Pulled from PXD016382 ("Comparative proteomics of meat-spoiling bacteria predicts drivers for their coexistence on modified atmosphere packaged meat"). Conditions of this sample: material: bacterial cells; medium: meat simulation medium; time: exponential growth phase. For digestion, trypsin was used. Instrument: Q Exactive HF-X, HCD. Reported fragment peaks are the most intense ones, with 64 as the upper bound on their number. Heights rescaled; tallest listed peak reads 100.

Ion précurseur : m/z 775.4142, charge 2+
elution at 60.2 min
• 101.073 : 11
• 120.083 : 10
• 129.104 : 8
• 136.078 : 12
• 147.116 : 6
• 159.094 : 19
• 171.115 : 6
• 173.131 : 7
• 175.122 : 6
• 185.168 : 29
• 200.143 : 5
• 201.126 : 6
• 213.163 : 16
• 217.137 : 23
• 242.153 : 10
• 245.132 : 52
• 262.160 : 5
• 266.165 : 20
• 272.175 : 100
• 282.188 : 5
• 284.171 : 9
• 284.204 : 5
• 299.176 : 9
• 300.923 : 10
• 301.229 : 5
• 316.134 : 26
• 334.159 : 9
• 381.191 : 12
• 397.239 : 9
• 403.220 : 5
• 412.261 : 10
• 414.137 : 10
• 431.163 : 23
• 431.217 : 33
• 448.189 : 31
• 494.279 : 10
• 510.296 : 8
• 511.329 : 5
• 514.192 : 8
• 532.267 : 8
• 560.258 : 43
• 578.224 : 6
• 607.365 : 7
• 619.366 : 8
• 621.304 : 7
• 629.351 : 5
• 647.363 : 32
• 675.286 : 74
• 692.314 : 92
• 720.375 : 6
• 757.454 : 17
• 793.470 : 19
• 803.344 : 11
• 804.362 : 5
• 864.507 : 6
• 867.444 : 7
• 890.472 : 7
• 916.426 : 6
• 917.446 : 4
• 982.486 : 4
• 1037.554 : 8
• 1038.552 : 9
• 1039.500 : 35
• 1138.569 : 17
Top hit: LGIQVGDFVSFDPR (99%)
Calculated monoisotopic mass: 1548.7936 Da
Identified fragments:
m/z 175.122: y1
m/z 272.175: y2
m/z 621.304: y5
m/z 720.375: y6
m/z 867.444: y7
m/z 982.486: y8
m/z 1039.500: y9
m/z 1138.569: y10
m/z 171.115: b2
m/z 284.204: b3
m/z 412.261: b4
m/z 511.329: b5
m/z 299.176: int GIQ
m/z 101.073: imm(Q)
m/z 120.083: imm(F)